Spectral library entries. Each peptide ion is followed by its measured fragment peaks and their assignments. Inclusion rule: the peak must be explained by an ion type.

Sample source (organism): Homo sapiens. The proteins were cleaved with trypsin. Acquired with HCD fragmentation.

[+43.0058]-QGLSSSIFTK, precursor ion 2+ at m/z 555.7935
```text
(101.071 24) <Q immonium>
(120.081 16) <F immonium>
(129.102 11) <y1-18>
(143.118 18) <int. GL-28>
(144.077 44) <a1>
(147.113 13) <y1>
(171.113 10) <int. GL>
(172.072 72) <b1>
(212.067 25) <b2-17>
(229.093 52) <b2>
(240.134 5) <int. GLS-18>
(248.160 20) <y2>
(258.145 4) <int. GLS>
(314.182 8) <a3>
(325.150 14) <b3-17>
(342.177 8) <b3>
(395.229 29) <y3>
(412.183 7) <b4-17>
(508.314 6) <y4>
(595.346 14) <y5>
(682.377 31) <y6>
(751.399 7) <y7-18>
(769.409 100) <y7>
(882.493 9) <y8>
(921.503 4) <y9-18>
(939.515 72) <y9>
```
Probability correct: 99%

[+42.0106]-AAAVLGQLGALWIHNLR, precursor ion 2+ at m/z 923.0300
```text
(175.118 17) <y1>
(185.092 17) <b2>
(186.087 6) <int. GQ>
(228.133 13) <a3>
(256.128 100) <b3>
(288.200 8) <y2>
(355.196 90) <b4>
(468.280 14) <b5>
(539.301 18) <y4>
(766.437 10) <b8>
(795.468 9) <y14^2+>
(1079.607 74) <y9>
(1192.687 16) <y10>
(1377.774 55) <y12>
(1490.853 36) <y13>
```
Probability correct: 99%

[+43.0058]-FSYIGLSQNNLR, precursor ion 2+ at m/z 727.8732
```text
(101.072 3) <Q immonium>
(120.081 32) <F immonium>
(136.076 51) <Y immonium>
(163.086 11) <a1>
(175.119 8) <y1>
(191.082 13) <b1>
(201.124 3) <int. LS>
(223.108 5) <int. SY-28>
(228.135 7) <int. NL>
(251.103 3) <int. SY>
(260.103 11) <b2-18>
(278.114 19) <b2>
(288.203 5) <y2>
(413.182 7) <a3>
(423.167 34) <b3-18>
(441.177 26) <b3>
(516.289 6) <y4>
(554.262 6) <b4>
(611.284 9) <b5>
(627.317 3) <y5-17>
(644.349 8) <y5>
(731.380 35) <y6>
(844.463 8) <y7>
(901.486 100) <y8>
(1014.571 25) <y9>
(1177.629 5) <y10>
(1264.664 6) <y11>
```
Probability correct: 99%

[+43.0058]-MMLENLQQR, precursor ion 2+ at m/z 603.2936
```text
(101.071 13) <Q immonium>
(102.055 6) <E immonium>
(104.053 44) <M immonium>
(147.059 27) <a1>
(175.054 100) <b1>
(175.119 18) <y1>
(215.139 5) <int. LE-28>
(217.137 10) <int. ML-28>
(228.134 8) <int. NL>
(242.150 10) <int. LQ>
(243.134 9) <int. LE>
(245.132 8) <int. ML>
(278.100 5) <a2>
(303.178 12) <y2>
(306.094 50) <b2>
(356.193 12) <int. NLQ>
(374.176 6) <int. MLE>
(419.178 13) <b3>
(431.236 24) <y3>
(450.749 5) <y7^2+>
(544.321 13) <y4>
(658.363 46) <y5>
(770.381 10) <y6-17>
(787.406 67) <y6>
(883.465 6) <y7-17>
(900.490 44) <y7>
(1031.532 24) <y8>
```
Probability correct: 99%